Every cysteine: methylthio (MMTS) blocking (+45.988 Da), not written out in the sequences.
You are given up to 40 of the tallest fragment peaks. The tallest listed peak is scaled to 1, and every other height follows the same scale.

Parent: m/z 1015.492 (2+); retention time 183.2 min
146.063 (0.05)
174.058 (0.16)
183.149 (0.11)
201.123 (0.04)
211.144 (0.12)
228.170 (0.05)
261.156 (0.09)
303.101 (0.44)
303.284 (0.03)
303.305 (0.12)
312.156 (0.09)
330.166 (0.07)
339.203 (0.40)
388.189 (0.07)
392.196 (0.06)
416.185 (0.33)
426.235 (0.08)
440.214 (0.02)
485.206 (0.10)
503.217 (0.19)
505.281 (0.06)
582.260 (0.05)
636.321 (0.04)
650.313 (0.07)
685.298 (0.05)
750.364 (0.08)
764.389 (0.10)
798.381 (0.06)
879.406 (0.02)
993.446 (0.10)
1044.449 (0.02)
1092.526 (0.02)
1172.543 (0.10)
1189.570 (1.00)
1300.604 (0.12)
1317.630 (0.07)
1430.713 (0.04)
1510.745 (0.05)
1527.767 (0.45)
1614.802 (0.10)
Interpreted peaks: [(1189.570, "y10"), (1527.767, "y13"), (303.101, "b2"), (339.203, "internal PLQ"), (416.185, "b3"), (503.217, "b4"), (174.058, "b1"), (211.144, "internal PL"), (1300.604, "y11-NH3"), (183.149, "internal PL-CO"), (485.206, "b4-H2O"), (764.389, "y13++"), (1614.802, "y14"), (993.446, "y8"), (1172.543, "y10-NH3"), (261.156, "y2"), (312.156, "internal ELS-H2O"), (750.364, "y6"), (426.235, "internal SPLQ"), (1317.630, "y11"), (388.189, "a3"), (330.166, "internal ELS"), (650.313, "y11-H2O++"), (392.196, "y3"), (505.281, "y4"), (685.298, "internal PVNENM"), (146.063, "a1"), (1510.745, "y13-NH3"), (582.260, "b5-H2O"), (201.123, "internal LS"), (1430.713, "y12"), (636.321, "y5"), (440.214, "internal PVNE"), (879.406, "y7"), (1092.526, "y9")]
Best match: (+42.01)-MELSPLQPVNENMLMNK
How sure: near certain, 99%
Other candidates: n/a
Modified residues: acetylation on the N-terminus; Chemical formula: C86H144N22O28S3; Share of listed intensity explained: 95%; Taxon: Mus musculus; Neutral mass: 2028.969 Da; Order not shown by the fragments: N16-K17

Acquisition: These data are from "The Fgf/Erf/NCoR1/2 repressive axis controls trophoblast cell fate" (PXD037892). Organism: Mus musculus. Recorded for this sample: strain: TSGFP trophoblast stem cell line; material: trophoblast stem cells; genotype: Tbl1x-3xFlag overexpression; treatment: PD0325901; dose: 3 µM; extract: anti-FLAG co-immunoprecipitation of nuclear extract, on-bead digest; method: Q Exactive HF. Proteolytic enzyme: trypsin. Ion dissociation was performed by HCD.